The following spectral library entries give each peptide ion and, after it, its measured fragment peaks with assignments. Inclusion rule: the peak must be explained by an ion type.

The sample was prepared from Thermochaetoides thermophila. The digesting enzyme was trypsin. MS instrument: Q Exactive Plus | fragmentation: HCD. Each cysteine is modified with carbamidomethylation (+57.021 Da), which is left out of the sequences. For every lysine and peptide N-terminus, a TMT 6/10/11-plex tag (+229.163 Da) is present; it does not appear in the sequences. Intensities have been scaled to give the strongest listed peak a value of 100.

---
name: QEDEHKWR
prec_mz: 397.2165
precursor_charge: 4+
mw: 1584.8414
mz_array: [230.170, 602.297, 359.731, 110.071, 428.260, 358.228, 361.197, 175.118, 285.842, 487.270, 731.340, 492.781, 249.097, 330.233, 550.293, 585.271, 102.055, 483.776, 459.275, 703.345, 614.815, 159.091, 392.713, 344.170, 584.284, 470.243, 267.108, 158.092, 112.087, 419.746, 544.345, 713.324, 328.855, 714.316]
intensity_array: [100.0, 97.5, 90.5, 64.8, 64.5, 60.7, 52.3, 41.6, 38.3, 32.2, 29.5, 23.4, 19.2, 17.4, 17.3, 13.4, 12.1, 12.0, 11.4, 11.2, 10.0, 9.0, 8.5, 7.6, 7.4, 6.1, 6.1, 6.0, 5.3, 5.2, 5.1, 4.8, 4.5, 4.3]
ion: ["intact tag", "b3", "y3++", "Imm-H", "y4++", "b1", "y2", "y1", "y4+++", "b2", "b4", "y5++", "internal EH-H2O", "a1", "y6++", "b3-NH3", "Imm-E", "y5-H2O++", "a2", "a4", "y7++", "Imm-W", "precursor-H2O++++", "y2-NH3", "b3-H2O", "b2-NH3", "internal EH", "y1-NH3", "Imm-R-NH3", "y4-NH3++", "internal KW", "b4-H2O", "y5+++", "b4-NH3"]
Confidence in the match: 99%

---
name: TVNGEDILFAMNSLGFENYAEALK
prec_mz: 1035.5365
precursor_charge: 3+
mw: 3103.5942
mz_array: [958.502, 1071.586, 845.418, 760.475, 1370.710, 376.274, 1218.652, 1289.690, 560.395, 689.438, 120.080, 489.358, 1166.624, 923.538, 1420.733, 1313.687, 230.169, 202.081, 1483.800, 315.112, 544.327, 730.393, 430.285, 1684.861, 1534.781, 333.122, 1352.699, 1353.685, 246.090, 1570.823, 201.123, 930.506, 191.117, 219.112, 404.159, 1043.594, 1190.659, 1149.600, 136.075, 1148.613, 205.096]
intensity_array: [100.0, 98.7, 92.2, 60.7, 55.4, 54.1, 51.1, 46.1, 38.0, 35.8, 34.1, 31.0, 30.7, 27.9, 15.8, 14.7, 11.7, 10.1, 9.9, 8.6, 7.8, 7.2, 7.1, 6.6, 6.5, 6.3, 5.5, 5.5, 5.2, 5.2, 4.7, 4.7, 4.7, 4.7, 4.6, 4.2, 4.2, 4.1, 3.8, 3.6, 3.5]
ion: ["b7", "b8", "b6", "y5", "y10", "y1", "b9", "b10", "y3", "y4", "Imm-F", "y2", "y8", "y6", "b11", "y9", "intact tag", "internal NS", "y11", "internal MNS-H2O", "b3", "b5", "b2", "y13", "b12", "internal MNS", "y10-H2O", "y10-NH3", "internal MN", "y12", "internal SL", "a7", "internal FA-CO", "internal FA", "internal AMNS", "a8", "a9", "y8-NH3", "Imm-Y", "y8-H2O", "internal GF"]
Confidence in the match: 99%

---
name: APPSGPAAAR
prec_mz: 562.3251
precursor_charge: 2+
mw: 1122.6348
mz_array: [823.441, 301.206, 230.169, 412.224, 273.211, 175.118, 726.389, 806.416, 639.364, 363.697, 949.531, 158.092, 878.493, 629.336, 553.320]
intensity_array: [100.0, 66.0, 43.1, 31.4, 28.6, 19.6, 14.1, 11.2, 9.0, 6.7, 6.6, 6.0, 5.4, 5.2, 4.9]
ion: ["y9", "b1", "intact tag", "y9++", "a1", "y1", "y8", "y9-NH3", "b5", "y8++", "b9", "y1-NH3", "b8", "y7", "precursor-H2O++"]
Confidence in the match: 99%

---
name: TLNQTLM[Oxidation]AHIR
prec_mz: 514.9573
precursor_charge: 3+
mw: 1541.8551
mz_array: [110.071, 579.336, 558.344, 230.170, 692.420, 643.333, 686.402, 444.301, 496.298, 175.119, 787.450, 756.417, 331.217, 425.260, 793.467, 769.443, 857.466, 288.204, 770.430, 509.280]
intensity_array: [100.0, 93.7, 80.6, 61.4, 54.5, 54.0, 53.7, 53.1, 51.9, 40.8, 38.2, 33.5, 30.7, 26.2, 26.0, 17.3, 16.6, 15.9, 13.9, 12.0]
ion: ["Imm-H", "y5-CH4SO", "b3", "intact tag", "y6-CH4SO", "y5", "b4", "b2", "y4", "y1", "b5", "y6", "b1", "y3", "y7-CH4SO", "b5-H2O", "y7", "y2", "b5-NH3", "precursor-NH3+++"]
Confidence in the match: 99%